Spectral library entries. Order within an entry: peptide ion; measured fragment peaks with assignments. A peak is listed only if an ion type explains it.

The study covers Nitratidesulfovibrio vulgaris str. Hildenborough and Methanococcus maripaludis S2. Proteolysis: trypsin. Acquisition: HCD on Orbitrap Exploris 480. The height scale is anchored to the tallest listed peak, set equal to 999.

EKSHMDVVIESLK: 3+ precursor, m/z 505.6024
102.06 107 a1+
104.05 194 immonium M
110.07 66 immonium H
129.10 539 y1-H2O+
130.09 169 y1-NH3+
147.11 313 y1+
173.13 211 internal-SL-CO
201.12 52 internal-SL
225.10 95 internal-SH
240.13 60 b2-H2O+
243.13 79 internal-IE
247.08 50 internal-MD
260.20 141 y2+
312.15 79 internal-IES-H2O
330.17 104 internal-IES
347.23 302 y3+
355.65 563 b6-H2O++
364.66 108 b6++
405.18 224 b7-H2O++
414.19 65 b7++
454.72 78 b8-H2O++
458.26 148 y4-H2O+
463.73 57 b8++
464.23 219 b4-H2O+
471.17 80 internal-SHMD
476.27 483 y4+
482.24 99 b4+
499.60 131 parent-H2O+++
589.36 999 y5+
595.27 53 b5-H2O+
629.33 131 y11++
688.43 495 y6+
710.29 331 b6-H2O+
728.30 113 b6+
787.50 163 y7+
827.37 154 b7+
902.52 176 y8+
908.43 198 b8-H2O+
926.45 104 b8+
1033.56 87 y9+
Confidence: 99%

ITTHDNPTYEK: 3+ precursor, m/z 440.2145
101.11 74 immonium K
102.06 34 immonium E
110.07 83 immonium H
129.10 699 y1-H2O+
130.09 84 y1-NH3+
136.08 71 immonium Y
147.11 102 y1+
187.14 39 a2+
258.15 46 y2-H2O+
276.16 50 y2+
502.23 199 y8++
552.75 103 y9++
594.27 33 y10-H2O++
603.27 126 y10++
637.32 68 y5+
664.31 94 b6-H2O+
734.35 69 y6-NH3+
751.37 999 y6+
761.37 73 b7-H2O+
762.35 57 b7-NH3+
866.38 100 y7+
1003.45 65 y8+
Confidence: 99%

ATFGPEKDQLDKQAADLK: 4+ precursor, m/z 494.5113
102.06 58 immonium E
120.08 999 immonium F
129.10 437 y1-H2O+
130.09 147 y1-NH3+
145.10 201 a2+
147.11 232 y1+
173.09 145 b2+
260.20 361 y2+
517.30 90 y5+
533.62 162 y14+++
534.27 74 b15+++
552.63 263 y15+++
601.65 138 y16+++
645.36 70 y6+
686.88 60 y12++
751.40 74 y13++
799.92 63 y14++
828.44 127 y15++
Confidence: 99%

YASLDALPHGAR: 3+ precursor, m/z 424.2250
136.08 971 immonium Y
175.12 137 y1+
207.11 393 a2+
235.11 135 b2+
269.15 186 y5++
300.16 94 internal-LDA
303.18 71 y3+
316.15 163 internal-SLD
387.19 146 internal-ASLD
418.73 74 y8++
537.29 999 y5+
650.37 140 y6+
721.42 149 y7+
836.44 332 y8+
Confidence: 99%

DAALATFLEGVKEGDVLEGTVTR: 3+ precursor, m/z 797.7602
120.08 48 immonium F
157.13 72 internal-AL-CO
159.08 297 a2+
175.12 49 y1+
185.13 70 internal-AL
187.07 670 b2+
249.13 35 internal-TF
256.17 39 internal-AAL
258.11 999 b3+
276.17 37 y2+
300.16 51 internal-LEG
371.19 243 b4+
414.24 59 a5+
430.19 41 internal-KEGD
442.23 123 b5+
476.29 50 y4+
525.27 63 b6-H2O+
533.31 295 y5+
543.28 53 b6+
652.35 161 y12++
662.35 323 y6+
672.34 59 b7-H2O+
701.89 35 y13++
702.38 37 y13++ isotope
730.40 142 y14++
775.43 283 y7+
785.91 55 y15-H2O++
786.42 61 y15-H2O++ isotope
794.92 172 y15++
851.46 263 y16++
874.51 163 y8+
924.99 294 y17++
966.51 54 y18-H2O++
975.52 681 y18++
989.53 67 y9+
1002.03 162 y19-H2O++
1011.04 930 y19++
1046.55 246 y10+
1058.57 74 y20-H2O++
1067.59 345 y20++
1103.10 153 y21++
1175.60 256 y11+
1303.69 241 y12+
1459.79 96 y14+
1588.83 52 y15+
Confidence: 99%

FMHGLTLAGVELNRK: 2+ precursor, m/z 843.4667
110.07 293 immonium H
129.10 62 y1-H2O+
195.09 87 internal-HG
251.12 60 a2+
269.11 29 internal-MH
308.17 50 internal-HGL
398.17 72 b3-H2O+
409.22 24 internal-HGLT
416.18 365 b3+
417.26 31 y3+
473.20 163 b4+
530.34 66 y4+
558.29 87 a5+
586.28 208 b5+
635.88 62 y12++
659.39 88 y5+
669.32 75 b6-H2O+
687.33 113 b6+
695.41 98 y13-H2O++
704.41 999 y13++
769.93 105 y14++
782.41 81 b7-H2O+
800.42 95 b7+
815.48 328 y7+
834.46 185 parent-H2O++
853.44 32 b8-H2O+
871.46 121 b8+
886.51 362 y8+
928.48 29 b9+
999.60 255 y9+
1027.55 46 b10+
1083.62 25 y10-NH3+
1100.65 478 y10+
1156.59 28 b11+
1213.73 176 y11+
1253.73 24 y12-NH3+
1270.75 593 y12+
1407.81 77 y13+
Confidence: 99%